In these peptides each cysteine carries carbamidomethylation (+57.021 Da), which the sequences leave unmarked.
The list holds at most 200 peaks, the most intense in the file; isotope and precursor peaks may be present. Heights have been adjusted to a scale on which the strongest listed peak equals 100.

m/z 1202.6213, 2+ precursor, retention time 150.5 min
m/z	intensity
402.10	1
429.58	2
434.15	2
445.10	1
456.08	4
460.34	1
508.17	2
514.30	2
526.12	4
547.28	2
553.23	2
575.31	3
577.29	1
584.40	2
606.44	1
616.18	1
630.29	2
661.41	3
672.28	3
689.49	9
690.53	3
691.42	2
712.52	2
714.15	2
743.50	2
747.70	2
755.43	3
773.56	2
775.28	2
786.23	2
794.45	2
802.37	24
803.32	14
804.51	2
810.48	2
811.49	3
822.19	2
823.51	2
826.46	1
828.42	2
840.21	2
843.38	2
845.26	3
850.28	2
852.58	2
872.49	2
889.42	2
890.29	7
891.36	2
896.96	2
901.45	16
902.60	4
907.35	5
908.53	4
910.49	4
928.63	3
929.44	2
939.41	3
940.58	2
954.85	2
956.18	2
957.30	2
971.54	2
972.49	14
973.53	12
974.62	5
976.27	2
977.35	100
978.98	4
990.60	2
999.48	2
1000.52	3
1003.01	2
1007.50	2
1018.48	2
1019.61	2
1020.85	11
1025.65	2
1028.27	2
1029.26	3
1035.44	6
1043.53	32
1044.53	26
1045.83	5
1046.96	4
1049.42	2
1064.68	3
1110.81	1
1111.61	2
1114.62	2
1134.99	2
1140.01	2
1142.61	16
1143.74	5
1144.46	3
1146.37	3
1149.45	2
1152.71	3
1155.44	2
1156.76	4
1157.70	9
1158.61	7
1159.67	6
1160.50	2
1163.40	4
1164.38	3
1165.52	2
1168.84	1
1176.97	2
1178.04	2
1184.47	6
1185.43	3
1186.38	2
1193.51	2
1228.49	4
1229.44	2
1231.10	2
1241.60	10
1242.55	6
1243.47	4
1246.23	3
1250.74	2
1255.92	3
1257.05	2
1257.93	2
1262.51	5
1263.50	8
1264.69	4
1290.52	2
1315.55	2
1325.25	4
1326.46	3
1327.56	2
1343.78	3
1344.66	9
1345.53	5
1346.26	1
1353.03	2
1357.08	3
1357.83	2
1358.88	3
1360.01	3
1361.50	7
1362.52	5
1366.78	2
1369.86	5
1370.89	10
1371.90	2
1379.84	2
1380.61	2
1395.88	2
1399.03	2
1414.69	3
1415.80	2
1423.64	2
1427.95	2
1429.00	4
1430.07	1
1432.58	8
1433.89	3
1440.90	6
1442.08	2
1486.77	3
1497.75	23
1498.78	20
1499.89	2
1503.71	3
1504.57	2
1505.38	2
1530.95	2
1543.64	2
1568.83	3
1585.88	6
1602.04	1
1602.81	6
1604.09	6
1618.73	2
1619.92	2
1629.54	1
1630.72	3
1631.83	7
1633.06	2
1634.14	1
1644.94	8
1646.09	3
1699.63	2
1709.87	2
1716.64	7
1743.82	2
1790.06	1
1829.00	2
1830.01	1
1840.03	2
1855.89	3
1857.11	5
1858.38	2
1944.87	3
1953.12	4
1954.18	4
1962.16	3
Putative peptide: NYSSPPNFGAQVVAAVLNDEALK
How sure: confident, 99%
Other possibilities: none
PTMs: none
Formula: C107H166N28O35
Intensity explained: 50%
Bond coverage: 15 of 22
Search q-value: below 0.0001
Taxon: Escherichia coli
Fragment assignments:
y5 575.31
y6-NH3 672.28
y6 689.49
y6 isotope 690.53
y7 802.37
y7 isotope 803.32
b8-H2O 889.42
b8-NH3 890.29
b8-NH3 isotope 891.36
y8 901.45
y8 isotope 902.60
b8 907.35
y9 972.49
y19++ 977.35
y20++ 1020.85
b10 1035.44
y10 1043.53
y10 isotope 1044.53
y11 1142.61
y11 isotope 1143.74
b11-NH3 1146.37
b11 1163.40
b11 isotope 1164.38
y12 1241.60
y12 isotope 1242.55
b12 1262.51
b13-NH3 1344.66
b13-NH3 isotope 1345.53
b13 1361.50
b13 isotope 1362.52
b14-H2O 1414.69
b14-H2O isotope 1415.80
b14 1432.58
y15 1497.75
y15 isotope 1498.78
b15 1503.71
b15 isotope 1504.57
b16 1602.81
y16 1644.94
y16 isotope 1646.09
y18 1855.89
b19 1944.87

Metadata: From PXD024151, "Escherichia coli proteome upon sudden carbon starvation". The origin of the sample is Escherichia coli. The sample: material: cells. Digestion enzyme: trypsin. Run on LTQ Orbitrap Elite, fragmented with CID. Low-resolution MS/MS; allow 0.5 m/z on fragment masses.